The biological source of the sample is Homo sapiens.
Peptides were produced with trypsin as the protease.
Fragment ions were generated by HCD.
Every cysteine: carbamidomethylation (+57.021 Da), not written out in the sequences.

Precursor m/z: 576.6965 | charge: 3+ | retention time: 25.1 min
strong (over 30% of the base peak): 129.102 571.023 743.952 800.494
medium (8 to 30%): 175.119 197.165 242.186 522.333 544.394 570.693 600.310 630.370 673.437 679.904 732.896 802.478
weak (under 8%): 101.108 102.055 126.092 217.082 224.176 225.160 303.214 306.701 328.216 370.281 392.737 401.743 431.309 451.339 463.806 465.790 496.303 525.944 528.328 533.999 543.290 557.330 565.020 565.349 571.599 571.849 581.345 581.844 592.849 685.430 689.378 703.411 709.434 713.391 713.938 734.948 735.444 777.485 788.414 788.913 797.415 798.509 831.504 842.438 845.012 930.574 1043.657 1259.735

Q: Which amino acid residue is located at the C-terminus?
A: It is arginine (R).

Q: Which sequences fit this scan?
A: KLKVSELKEELKKR
Confidence: 99%
Alternatives: none found

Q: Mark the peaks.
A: 743.952 (y12^2); 571.023 (parent-NH3^3); 800.494 (y13^2); 679.904 (y11^2); 802.478 (y6); 175.119 (y1); 630.370 (y10^2); 522.333 (y8^2); 242.186 (b2); 673.437 (y5); 570.693 (parent-H2O^3); 544.394 (y4); 465.790 (y7^2); 798.509 (b7); 496.303 (y12^3); 685.430 (b6); 431.309 (y3); 303.214 (y2); 401.743 (y6^2); 102.055 (imm. E); 930.574 (y7); 528.328 (b9^2); 463.806 (b8^2); 735.444 (y12-NH3^2); 224.176 (b2-H2O); 392.737 (y6-H2O^2); 101.108 (a1); 533.999 (y13^3); 370.281 (b3); 777.485 (b13^2); 225.160 (b2-NH3); 1259.735 (y10); 451.339 (b4-H2O); 592.849 (b10^2); 734.948 (y12-H2O^2); 1043.657 (y8); 328.216 (y5-H2O^2); 217.082 (SE internal)